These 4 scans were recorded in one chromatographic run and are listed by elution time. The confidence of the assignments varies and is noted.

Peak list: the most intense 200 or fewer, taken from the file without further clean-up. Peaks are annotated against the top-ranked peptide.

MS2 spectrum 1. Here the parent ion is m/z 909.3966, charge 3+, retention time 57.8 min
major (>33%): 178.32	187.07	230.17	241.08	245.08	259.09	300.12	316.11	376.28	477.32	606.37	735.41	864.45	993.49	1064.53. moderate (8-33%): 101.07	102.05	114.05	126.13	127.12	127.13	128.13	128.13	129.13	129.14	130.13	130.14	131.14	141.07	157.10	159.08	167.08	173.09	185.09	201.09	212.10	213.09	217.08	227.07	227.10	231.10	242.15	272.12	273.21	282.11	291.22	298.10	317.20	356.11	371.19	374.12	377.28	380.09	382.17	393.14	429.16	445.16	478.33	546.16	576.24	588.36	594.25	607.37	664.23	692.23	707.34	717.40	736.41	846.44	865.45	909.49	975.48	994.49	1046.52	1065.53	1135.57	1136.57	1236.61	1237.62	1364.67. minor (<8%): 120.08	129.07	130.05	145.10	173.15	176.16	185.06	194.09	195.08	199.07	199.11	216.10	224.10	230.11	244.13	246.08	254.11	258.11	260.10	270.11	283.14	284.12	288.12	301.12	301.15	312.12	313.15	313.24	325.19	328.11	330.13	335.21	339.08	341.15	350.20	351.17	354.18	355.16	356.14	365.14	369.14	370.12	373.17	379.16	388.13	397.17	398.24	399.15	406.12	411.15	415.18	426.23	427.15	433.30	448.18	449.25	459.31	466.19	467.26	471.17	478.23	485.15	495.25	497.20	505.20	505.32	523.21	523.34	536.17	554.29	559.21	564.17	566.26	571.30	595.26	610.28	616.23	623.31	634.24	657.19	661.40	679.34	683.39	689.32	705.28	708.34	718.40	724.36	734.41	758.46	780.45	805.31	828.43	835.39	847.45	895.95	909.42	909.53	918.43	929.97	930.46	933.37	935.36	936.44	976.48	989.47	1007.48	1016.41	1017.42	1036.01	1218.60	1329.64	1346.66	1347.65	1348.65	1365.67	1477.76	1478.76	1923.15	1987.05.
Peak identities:
376.28 → y1
477.32 → y2
606.37 → y3
735.41 → y4
864.45 → y5
993.49 → y6
1064.53 → y7
1135.57 → y8
1236.61 → y9
1364.67 → y10
1477.76 → y11
114.05 → b1
185.09 → b2
300.12 → b3
429.16 → b4
459.31 → y2-H2O
588.36 → y3-H2O
717.40 → y4-H2O
846.44 → y5-H2O
975.48 → y6-H2O
1046.52 → y7-H2O
1218.60 → y9-H2O
1346.66 → y10-H2O
1347.65 → y10-NH3
929.97 → y16-H3PO4(2+)
1036.01 → y18-H3PO4(2+)
167.08 → b2-H2O
282.11 → b3-H2O
411.15 → b4-H2O
157.10 → a2
272.12 → a3
129.07 → internal GA
145.10 → internal TA-CO
159.08 → internal AD-CO
173.09 → internal TA
187.07 → internal AD
199.11 → internal EP-CO
201.09 → internal AE
212.10 → internal QT-H2O
213.09 → internal PD
216.10 → internal SGA
217.08 → internal DE-CO
227.07 → internal DE-H2O
227.10 → internal EP
230.11 → internal QT
231.10 → internal ET
241.08 → internal EE-H2O
242.15 → internal LQ
244.13 → internal TAA
245.08 → internal DE
259.09 → internal EE
283.14 → internal QTA-H2O
298.10 → internal ADE-H2O
301.15 → internal QTA
312.12 → internal AEE-H2O
313.15 → internal PSGA
316.11 → internal ADE
330.13 → internal AEE
356.11 → internal DEE-H2O
356.14 → internal EEP
370.12 → internal EEE-H2O
373.17 → internal TAAE
374.12 → internal DEE
380.09 → internal PDS(+79.97)
388.13 → internal EEE
426.23 → internal PSGAL
445.16 → internal ADEE
471.17 → internal DEEP
554.29 → internal PSGALQ
564.17 → internal PDS(+79.97)PS
101.07 → Imm-Q
102.05 → Imm-E
230.17 → whole tag
126.13 → tag reporter
127.12 → tag reporter
127.13 → tag reporter
128.13 → tag reporter
128.13 → tag reporter
129.13 → tag reporter
129.14 → tag reporter
130.13 → tag reporter
130.14 → tag reporter
131.14 → tag reporter
246.08 → internal DE isotope
260.10 → internal EE isotope
301.12 → b3 isotope
377.28 → y1 isotope
478.33 → y2 isotope
607.37 → y3 isotope
718.40 → y4-H2O isotope
736.41 → y4 isotope
847.45 → y5-H2O isotope
865.45 → y5 isotope
930.46 → y16-H3PO4(2+) isotope
976.48 → y6-H2O isotope
994.49 → y6 isotope
1065.53 → y7 isotope
1136.57 → y8 isotope
1237.62 → y9 isotope
1348.65 → y10-NH3 isotope
1365.67 → y10 isotope
1478.76 → y11 isotope
Assignment: (+42.01)-AADEEPDS(+79.97)PSGALQTAAEEEETK(+229.16)
Estimated confidence: 0.85
Lower-ranked matches: (+42.01)-AADEEPDSPS(+79.97)GALQTAAEEEETK(+229.16) (0.10)
Positional isomers that this scan does not fully resolve.
PTMs: acetylation on the N-terminus, phosphorylation on S8 and a TMT 6/10/11-plex tag on K23
Mass error: -0.5 ppm
Bond coverage: 15 of 22
Protein: Probable ATP-dependent RNA helicase DDX47 (Ddx47, Q9CWX9)
Location: 2-24
Order not shown by the fragments: E5-A12

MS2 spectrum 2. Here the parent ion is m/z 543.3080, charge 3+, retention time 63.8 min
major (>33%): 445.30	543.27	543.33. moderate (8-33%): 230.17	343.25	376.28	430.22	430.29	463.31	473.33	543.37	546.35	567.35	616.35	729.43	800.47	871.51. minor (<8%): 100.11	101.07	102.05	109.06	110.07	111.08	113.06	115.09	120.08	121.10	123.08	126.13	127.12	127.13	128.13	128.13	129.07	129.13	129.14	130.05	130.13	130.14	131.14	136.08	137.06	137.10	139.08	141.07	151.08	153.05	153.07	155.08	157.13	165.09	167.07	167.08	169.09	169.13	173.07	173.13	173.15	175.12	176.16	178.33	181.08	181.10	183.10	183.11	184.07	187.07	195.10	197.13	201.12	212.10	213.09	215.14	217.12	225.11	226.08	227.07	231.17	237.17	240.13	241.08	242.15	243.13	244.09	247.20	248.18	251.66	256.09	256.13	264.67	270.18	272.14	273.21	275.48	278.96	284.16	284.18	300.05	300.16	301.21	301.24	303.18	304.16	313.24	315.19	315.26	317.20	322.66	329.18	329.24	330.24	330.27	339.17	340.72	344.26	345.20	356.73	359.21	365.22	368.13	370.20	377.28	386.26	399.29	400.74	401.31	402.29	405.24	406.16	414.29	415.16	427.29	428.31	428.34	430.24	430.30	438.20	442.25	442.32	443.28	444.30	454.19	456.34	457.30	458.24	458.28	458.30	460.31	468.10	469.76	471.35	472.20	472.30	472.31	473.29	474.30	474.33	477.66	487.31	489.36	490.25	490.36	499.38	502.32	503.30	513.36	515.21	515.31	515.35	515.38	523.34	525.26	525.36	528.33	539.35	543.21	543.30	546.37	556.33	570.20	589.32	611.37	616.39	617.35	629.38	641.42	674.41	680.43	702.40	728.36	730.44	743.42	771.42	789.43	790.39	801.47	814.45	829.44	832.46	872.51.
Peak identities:
376.28 → y1
463.31 → y2
322.66 → y3(2+)
317.20 → b1
430.29 → b2
487.31 → b3
616.35 → b4
729.43 → b5
800.47 → b6
871.51 → b7
445.30 → y2-H2O
546.35 → y3-H3PO4
370.20 → y4-H2O(2+)
402.29 → a2
814.45 → parent(2+)
187.07 → internal GE
215.14 → internal EI-CO
243.13 → internal EI
300.16 → internal LGE
102.05 → Imm-E
230.17 → whole tag
126.13 → tag reporter
127.12 → tag reporter
127.13 → tag reporter
128.13 → tag reporter
128.13 → tag reporter
129.13 → tag reporter
129.14 → tag reporter
130.13 → tag reporter
130.14 → tag reporter
131.14 → tag reporter
231.17 → whole tag isotope
377.28 → y1 isotope
617.35 → b4 isotope
730.44 → b5 isotope
801.47 → b6 isotope
872.51 → b7 isotope
Assignment: (+229.16)-SLGEIAALT(+79.97)SK(+229.16)
Estimated confidence: 0.60
Lower-ranked matches: (+229.16)-SLGEIAALTS(+79.97)K(+229.16) (0.40)
Positional isomers that this scan does not fully resolve.
Protein: Vinculin (Vcl, Q64727)
Location: 434-444

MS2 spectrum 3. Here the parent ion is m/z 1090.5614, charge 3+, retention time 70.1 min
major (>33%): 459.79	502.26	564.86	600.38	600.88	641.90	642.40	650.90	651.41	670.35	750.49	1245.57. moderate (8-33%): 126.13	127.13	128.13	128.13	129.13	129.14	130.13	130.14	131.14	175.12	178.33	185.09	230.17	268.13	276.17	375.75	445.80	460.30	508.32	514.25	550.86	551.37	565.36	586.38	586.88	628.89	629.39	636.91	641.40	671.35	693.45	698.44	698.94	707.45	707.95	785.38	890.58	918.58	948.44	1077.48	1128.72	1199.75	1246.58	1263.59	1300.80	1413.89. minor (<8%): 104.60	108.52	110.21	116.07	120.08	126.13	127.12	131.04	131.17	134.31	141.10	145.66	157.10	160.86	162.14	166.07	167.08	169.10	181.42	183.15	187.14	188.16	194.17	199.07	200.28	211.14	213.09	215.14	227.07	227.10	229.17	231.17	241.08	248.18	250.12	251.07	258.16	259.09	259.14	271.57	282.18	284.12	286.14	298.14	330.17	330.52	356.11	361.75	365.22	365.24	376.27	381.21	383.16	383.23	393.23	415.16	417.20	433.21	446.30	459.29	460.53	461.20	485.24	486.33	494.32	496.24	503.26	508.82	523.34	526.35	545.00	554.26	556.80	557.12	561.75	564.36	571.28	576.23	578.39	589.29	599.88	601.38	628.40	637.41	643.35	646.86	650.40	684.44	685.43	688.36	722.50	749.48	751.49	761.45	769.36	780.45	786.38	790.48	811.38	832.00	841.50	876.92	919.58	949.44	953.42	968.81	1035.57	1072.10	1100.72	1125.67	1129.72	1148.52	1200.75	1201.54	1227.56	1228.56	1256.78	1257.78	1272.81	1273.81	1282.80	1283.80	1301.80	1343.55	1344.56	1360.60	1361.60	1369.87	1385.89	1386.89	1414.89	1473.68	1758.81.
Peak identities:
175.12 → y1
276.17 → y2
502.26 → y4
1343.55 → y11
393.23 → b1
750.49 → b2
375.75 → b2(2+)
918.58 → b4
459.79 → b4(2+)
508.32 → b5(2+)
1128.72 → b6
564.86 → b6(2+)
1199.75 → b7
600.38 → b7(2+)
1300.80 → b8
650.90 → b8(2+)
1413.89 → b9
707.45 → b9(2+)
258.16 → y2-H2O
259.14 → y2-NH3
485.24 → y4-NH3
571.28 → y5-H3PO4
670.35 → y6-H3PO4
785.38 → y7-H3PO4
948.44 → y8-H3PO4
1077.48 → y9-H3PO4
1148.52 → y10-H3PO4
1245.57 → y11-H3PO4
1360.60 → y12-H3PO4
1473.68 → y13-H3PO4
1758.81 → y16-H3PO4
1282.80 → b8-H2O
641.90 → b8-H2O(2+)
698.44 → b9-H2O(2+)
790.48 → b11-H2O(2+)
841.50 → b12-NH3(2+)
365.24 → a1
722.50 → a2
890.58 → a4
1100.72 → a6
1272.81 → a8
1385.89 → a9
141.10 → internal PA-CO
157.10 → internal PS-CO
167.08 → internal PS-H2O
169.10 → internal PA
183.15 → internal PL-CO
185.09 → internal PS
187.14 → internal TL-CO
211.14 → internal PL
213.09 → internal DP
215.14 → internal TL
227.10 → internal PE
268.13 → internal PST-H2O
282.18 → internal APL
284.12 → internal DPA
286.14 → internal PST
298.14 → internal PAE
330.17 → internal TLD
383.23 → internal PLAT
417.20 → internal STLD
461.20 → internal PAEY
514.25 → internal PSTLD
526.35 → internal K(+229.16)PA
576.23 → internal PAEYD
230.17 → whole tag
126.13 → tag reporter
126.13 → tag reporter
127.12 → tag reporter
127.13 → tag reporter
128.13 → tag reporter
128.13 → tag reporter
129.13 → tag reporter
129.14 → tag reporter
130.13 → tag reporter
130.14 → tag reporter
131.14 → tag reporter
231.17 → whole tag isotope
460.30 → b4(2+) isotope
503.26 → y4 isotope
508.82 → b5(2+) isotope
565.36 → b6(2+) isotope
600.88 → b7(2+) isotope
601.38 → b7(2+) 2nd isotope
642.40 → b8-H2O(2+) isotope
651.41 → b8(2+) isotope
671.35 → y6-H3PO4 isotope
698.94 → b9-H2O(2+) isotope
707.95 → b9(2+) isotope
751.49 → b2 isotope
786.38 → y7-H3PO4 isotope
919.58 → b4 isotope
949.44 → y8-H3PO4 isotope
1129.72 → b6 isotope
1200.75 → b7 isotope
1246.58 → y11-H3PO4 isotope
1273.81 → a8 isotope
1283.80 → b8-H2O isotope
1301.80 → b8 isotope
1344.56 → y11 isotope
1361.60 → y12-H3PO4 isotope
1386.89 → a9 isotope
1414.89 → b9 isotope
Assignment: (+229.16)-YK(+229.16)PAPLATLPSTLDPAEYDVS(+79.97)PETR
Estimated confidence: 0.99
PTMs: a TMT 6/10/11-plex tag on the N-terminus, a TMT 6/10/11-plex tag on K2 and phosphorylation on S21
Mass error: -1.5 ppm
Bond coverage: 12 of 24
Protein: NADH dehydrogenase [ubiquinone] 1 beta subcomplex subunit 4 (Ndufb4, Q9CQC7)
Location: 6-30
Order not shown by the fragments: P3-A4, P10-D14, P15-S21, P22-E23

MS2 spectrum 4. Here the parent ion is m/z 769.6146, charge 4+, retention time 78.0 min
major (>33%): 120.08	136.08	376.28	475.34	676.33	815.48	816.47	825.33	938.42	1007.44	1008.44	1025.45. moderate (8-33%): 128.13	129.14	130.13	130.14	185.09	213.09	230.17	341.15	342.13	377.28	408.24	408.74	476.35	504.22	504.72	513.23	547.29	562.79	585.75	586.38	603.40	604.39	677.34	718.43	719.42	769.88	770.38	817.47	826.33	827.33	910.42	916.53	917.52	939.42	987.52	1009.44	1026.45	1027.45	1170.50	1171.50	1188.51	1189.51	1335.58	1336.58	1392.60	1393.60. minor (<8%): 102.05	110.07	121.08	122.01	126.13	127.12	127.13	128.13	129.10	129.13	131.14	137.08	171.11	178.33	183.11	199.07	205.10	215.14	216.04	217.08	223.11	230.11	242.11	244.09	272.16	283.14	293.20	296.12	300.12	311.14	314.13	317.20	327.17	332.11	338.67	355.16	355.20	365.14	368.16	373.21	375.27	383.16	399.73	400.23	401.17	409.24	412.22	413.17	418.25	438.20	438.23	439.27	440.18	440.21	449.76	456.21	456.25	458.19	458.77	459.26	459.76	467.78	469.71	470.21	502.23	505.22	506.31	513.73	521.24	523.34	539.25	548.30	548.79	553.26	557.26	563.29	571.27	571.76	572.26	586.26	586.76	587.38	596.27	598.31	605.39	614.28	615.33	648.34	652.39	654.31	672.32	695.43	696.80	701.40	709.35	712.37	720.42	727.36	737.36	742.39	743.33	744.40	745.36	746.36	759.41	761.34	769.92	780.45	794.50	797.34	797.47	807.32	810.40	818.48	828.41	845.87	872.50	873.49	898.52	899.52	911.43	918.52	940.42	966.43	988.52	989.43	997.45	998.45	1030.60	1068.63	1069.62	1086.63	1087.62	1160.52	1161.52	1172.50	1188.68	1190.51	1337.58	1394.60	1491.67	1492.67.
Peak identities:
376.28 → y1
475.34 → y2
603.40 → y3
718.43 → y4
815.48 → y5
408.24 → y5(2+)
916.53 → y6
458.77 → y6(2+)
1086.63 → y8
317.20 → b1
418.25 → b2
547.29 → b3
676.33 → b4
825.33 → b5
938.42 → b6
1025.45 → b7
1188.51 → b8
1335.58 → b9
1392.60 → b10
1491.67 → b11
586.38 → y3-NH3
701.40 → y4-NH3
797.47 → y5-H2O
399.73 → y5-NH3(2+)
898.52 → y6-H2O
449.76 → y6-H2O(2+)
506.31 → y7-H2O(2+)
1068.63 → y8-H2O
807.32 → b5-H2O
1007.44 → b7-H2O
1170.50 → b8-H2O
648.34 → a4
797.34 → a5
910.42 → a6
997.45 → a7
1160.52 → a8
171.11 → internal GL
185.09 → internal PD-CO
205.10 → internal FG
213.09 → internal PD
215.14 → internal LT
244.09 → internal DQ
272.16 → internal TGL
283.14 → internal YF-CO
296.12 → internal TPD-H2O
311.14 → internal YF
314.13 → internal TPD
341.15 → internal PDQ
368.16 → internal YFG
373.21 → internal TTGL
440.21 → internal PDQV
102.05 → Imm-E
120.08 → Imm-F
136.08 → Imm-Y
230.17 → whole tag
126.13 → tag reporter
127.12 → tag reporter
127.13 → tag reporter
128.13 → tag reporter
128.13 → tag reporter
129.13 → tag reporter
129.14 → tag reporter
130.13 → tag reporter
130.14 → tag reporter
131.14 → tag reporter
121.08 → Imm-F isotope
137.08 → Imm-Y isotope
377.28 → y1 isotope
400.23 → y5-NH3(2+) isotope
476.35 → y2 isotope
548.30 → b3 isotope
587.38 → y3-NH3 isotope
677.34 → b4 isotope
826.33 → b5 isotope
827.33 → b5 2nd isotope
899.52 → y6-H2O isotope
911.43 → a6 isotope
939.42 → b6 isotope
940.42 → b6 2nd isotope
998.45 → a7 isotope
1008.44 → b7-H2O isotope
1009.44 → b7-H2O 2nd isotope
1026.45 → b7 isotope
1027.45 → b7 2nd isotope
1069.62 → y8-H2O isotope
1161.52 → a8 isotope
1171.50 → b8-H2O isotope
1172.50 → b8-H2O 2nd isotope
1189.51 → b8 isotope
1190.51 → b8 2nd isotope
1336.58 → b9 isotope
1337.58 → b9 2nd isotope
1393.60 → b10 isotope
1394.60 → b10 2nd isotope
1492.67 → b11 isotope
Assignment: (+229.16)-STEEC(+45.99)LSYFGVS(+79.97)ETTGLTPDQVK(+229.16)
Estimated confidence: 0.50
Lower-ranked matches: (+229.16)-STEEC(+45.99)LSYFGVSET(+79.97)TGLTPDQVK(+229.16) (0.30); (+229.16)-STEEC(+45.99)LSYFGVSETT(+79.97)GLTPDQVK(+229.16) (0.15)
Positional isomers that this scan does not fully resolve.
Protein: Sarcoplasmic/endoplasmic reticulum calcium ATPase 1 (Atp2a1, Q8R429)
Location: 8-30

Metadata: Sample origin: Mus musculus. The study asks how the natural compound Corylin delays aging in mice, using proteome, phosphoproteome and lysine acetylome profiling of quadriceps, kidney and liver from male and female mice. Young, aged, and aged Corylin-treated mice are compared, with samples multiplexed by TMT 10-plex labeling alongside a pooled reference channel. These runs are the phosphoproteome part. Experimental condition: strain: C57BL/6J; material: quadriceps muscle; extract: TiO2 phosphopeptide enrichment (acetyl-lysine flow-through); sex: male; mixed groups: young, aged, aged + Corylin, pooled reference. Digested with trypsin. The mass spectrometer was Orbitrap Fusion Lumos.